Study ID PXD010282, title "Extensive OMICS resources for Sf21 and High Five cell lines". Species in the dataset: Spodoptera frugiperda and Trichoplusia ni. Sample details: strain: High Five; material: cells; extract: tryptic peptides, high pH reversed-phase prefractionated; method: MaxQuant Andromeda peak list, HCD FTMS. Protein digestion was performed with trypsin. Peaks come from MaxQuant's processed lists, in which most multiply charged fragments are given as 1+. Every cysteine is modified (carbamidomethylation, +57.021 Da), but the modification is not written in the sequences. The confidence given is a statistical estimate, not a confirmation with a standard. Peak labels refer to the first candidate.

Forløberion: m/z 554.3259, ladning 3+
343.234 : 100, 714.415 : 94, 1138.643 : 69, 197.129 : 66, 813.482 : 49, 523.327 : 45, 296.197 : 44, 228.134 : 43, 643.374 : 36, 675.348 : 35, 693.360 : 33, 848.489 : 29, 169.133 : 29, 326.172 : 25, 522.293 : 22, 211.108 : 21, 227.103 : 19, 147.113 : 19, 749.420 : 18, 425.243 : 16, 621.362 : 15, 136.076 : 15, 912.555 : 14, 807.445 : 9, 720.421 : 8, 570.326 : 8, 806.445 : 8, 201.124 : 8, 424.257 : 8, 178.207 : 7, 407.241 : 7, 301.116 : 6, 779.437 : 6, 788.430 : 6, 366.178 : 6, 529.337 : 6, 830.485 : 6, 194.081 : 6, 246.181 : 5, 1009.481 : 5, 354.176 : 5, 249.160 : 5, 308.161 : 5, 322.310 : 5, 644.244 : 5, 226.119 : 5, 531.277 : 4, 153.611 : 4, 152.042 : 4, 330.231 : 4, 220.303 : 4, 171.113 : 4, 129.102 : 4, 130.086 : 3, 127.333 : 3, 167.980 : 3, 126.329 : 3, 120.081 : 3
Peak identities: 129.102 [y1-H2O] | 130.086 [y1-NH3] | 147.113 [y1] | 169.133 [internal-PV-CO] | 171.113 [internal-VA] | 197.129 [internal-PV] | 211.108 [b2-NH3] | 226.119 [internal-QP] | 227.103 [internal-PE] | 228.134 [b2] | 246.181 [y2] | 296.197 [internal-PVV] | 308.161 [b3-NH3] | 326.172 [internal-VPE] | 343.234 [y3] | 407.241 [y8^2] | 424.257 [b4] | 522.293 [internal-PVVPE] | 523.327 [b5] | 529.337 [y5] | 621.362 [internal-PVVPEV] | 643.374 [y6] | 714.415 [y7] | 749.420 [b7] | 813.482 [y8] | 830.485 [b8-H2O] | 848.489 [b8] | 912.555 [y9] | 1138.643 [y11]
Sequence: VQPVVPEVVANSVPVK
ID confidence: near certain
Alternative assignments: nothing close
Calculated monoisotopic mass: 1659.9560 Da | Explained intensity: 78% | Backbone bonds with an ion: 11 of 15 | From protein: Pre-mRNA cleavage complex 2 protein Pcf11 isoform X1 (LOC113502975, A0A7E5WIE8) | Residues: 260-275 | Protein's organism: Trichoplusia ni | Observed mass: 1659.956 Da | Residues whose order the peaks leave open: V1-Q2, P3-V4, P6-E7, S12-V13